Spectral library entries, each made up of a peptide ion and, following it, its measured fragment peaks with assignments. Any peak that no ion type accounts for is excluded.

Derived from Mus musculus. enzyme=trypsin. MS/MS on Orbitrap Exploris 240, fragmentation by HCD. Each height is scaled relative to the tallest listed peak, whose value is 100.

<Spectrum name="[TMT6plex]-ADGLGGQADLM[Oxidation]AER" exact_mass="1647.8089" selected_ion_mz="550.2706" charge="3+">
<mass>115.049 175.116 186.085 230.167 243.105 301.203 304.157 375.193 416.228 445.254 458.229 473.249 522.226 558.336 571.311 586.331 635.308 643.351 672.377 686.335 700.371 750.332 757.371 800.434 821.368 828.428 1014.489</mass>
<rel_int>21 25 12 15 5 5 5 20 28 4 21 100 14 42 38 51 11 47 6 42 30 15 42 5 11 10 6</rel_int>
<ion>"GG internal" "y1" "GQ internal" "cleaved tag" "GGQ internal" "b1" "y2" "y3" "b2" "a3" "y4-64" "b3" "y4" "a4" "y5-64" "b4" "y5" "b5" "a6" "y6-64" "b6" "y6" "y7-64" "a7" "y7" "b7" "b9"</ion>
</Spectrum>
How sure: 0.99

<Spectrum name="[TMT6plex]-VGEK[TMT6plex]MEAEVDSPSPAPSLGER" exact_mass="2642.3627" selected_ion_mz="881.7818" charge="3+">
<mass>175.116 230.167 436.777 566.817 602.333 658.342 666.855 773.902 808.408 817.415 826.427 909.458 913.458 1010.510 1097.538 1212.562</mass>
<rel_int>19 57 18 45 26 42 86 61 17 24 65 23 40 46 100 28</rel_int>
<ion>"y1" "cleaved tag" "b4^2" "b6^2" "b7^2" "y6" "b8^2" "b10^2" "b11-18^2" "b11^2" "y8" "b13^2" "y9" "y10" "y11" "y12"</ion>
</Spectrum>
How sure: 0.99